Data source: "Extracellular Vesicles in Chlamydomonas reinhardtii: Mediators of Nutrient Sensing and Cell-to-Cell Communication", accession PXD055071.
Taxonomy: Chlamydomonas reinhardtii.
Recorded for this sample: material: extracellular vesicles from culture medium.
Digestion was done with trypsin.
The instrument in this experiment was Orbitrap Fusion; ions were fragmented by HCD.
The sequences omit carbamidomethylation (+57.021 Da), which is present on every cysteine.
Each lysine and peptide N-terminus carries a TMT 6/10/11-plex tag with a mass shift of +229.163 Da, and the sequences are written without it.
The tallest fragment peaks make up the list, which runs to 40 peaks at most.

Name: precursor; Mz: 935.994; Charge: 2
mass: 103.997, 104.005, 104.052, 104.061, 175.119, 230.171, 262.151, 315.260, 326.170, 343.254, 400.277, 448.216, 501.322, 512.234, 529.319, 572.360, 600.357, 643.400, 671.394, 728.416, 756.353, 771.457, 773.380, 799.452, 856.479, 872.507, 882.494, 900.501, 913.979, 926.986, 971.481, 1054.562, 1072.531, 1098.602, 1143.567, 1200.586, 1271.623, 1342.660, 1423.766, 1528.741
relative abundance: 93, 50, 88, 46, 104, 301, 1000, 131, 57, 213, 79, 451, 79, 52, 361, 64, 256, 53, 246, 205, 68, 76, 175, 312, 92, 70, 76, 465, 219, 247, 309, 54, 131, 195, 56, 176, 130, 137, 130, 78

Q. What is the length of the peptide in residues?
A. 17 residues in total.

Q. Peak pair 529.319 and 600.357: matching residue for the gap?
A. The step is 71.038; alanine (A) has residue mass 71.037 and matches it.

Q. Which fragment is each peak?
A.
175.119 y1
262.151 y2
448.216 y4
773.380 y7
971.481 y9
1072.531 y10
1143.567 y11
1200.586 y12
1271.623 y13
1342.660 y14
343.254 b1
400.277 b2
529.319 b3
600.357 b4
671.394 b5
728.416 b6
799.452 b7
900.501 b8
1098.602 b10
1423.766 b13
756.353 y7-NH3
882.494 b8-H2O
315.260 a1
501.322 a3
572.360 a4
643.400 a5
771.457 a7
872.507 a8
926.986 precursor-H2O^2+
326.170 internal-PLD
512.234 internal-PLDAD
230.171 intact tag

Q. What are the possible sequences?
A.
  LGEAAGATPTPLDADSR | 99%